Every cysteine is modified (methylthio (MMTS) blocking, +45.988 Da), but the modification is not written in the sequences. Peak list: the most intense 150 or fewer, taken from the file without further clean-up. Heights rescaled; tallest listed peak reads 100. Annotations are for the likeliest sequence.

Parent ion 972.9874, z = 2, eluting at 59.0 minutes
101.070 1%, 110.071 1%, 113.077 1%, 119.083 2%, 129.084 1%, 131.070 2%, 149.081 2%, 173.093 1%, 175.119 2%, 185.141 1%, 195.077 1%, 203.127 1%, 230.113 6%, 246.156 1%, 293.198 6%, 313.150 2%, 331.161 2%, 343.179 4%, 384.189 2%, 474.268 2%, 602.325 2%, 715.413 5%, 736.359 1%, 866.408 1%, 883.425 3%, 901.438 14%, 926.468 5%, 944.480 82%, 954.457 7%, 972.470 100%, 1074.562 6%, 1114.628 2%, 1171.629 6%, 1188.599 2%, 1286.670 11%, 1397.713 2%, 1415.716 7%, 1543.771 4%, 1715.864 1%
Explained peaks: 101.070 immonium Q; 175.119 y1; 230.113 b2; 246.156 y2; 313.150 b3-H2O; 331.161 b3; 384.189 b4-H2O; 474.268 y4; 602.325 y5; 715.413 y6; 1114.628 y10; 1286.670 y12; 1397.713 y13-H2O; 1415.716 y13; 1543.771 y14; 1715.864 y16
Proposed sequence: TQTAQEN[Deamidated]GANTILQDIAR
Probability: 99%
Mass error: +2.8 ppm
Share of listed intensity explained: 18%
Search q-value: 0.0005
Measured neutral mass: 1943.960 Da
Stretches of unproven order: T1-Q2, N7-G8, A9-I12, D15-I16

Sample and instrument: The sample comes from Acipenser baerii. The digest was prepared with trypsin. Recorded on Orbitrap Exploris 480.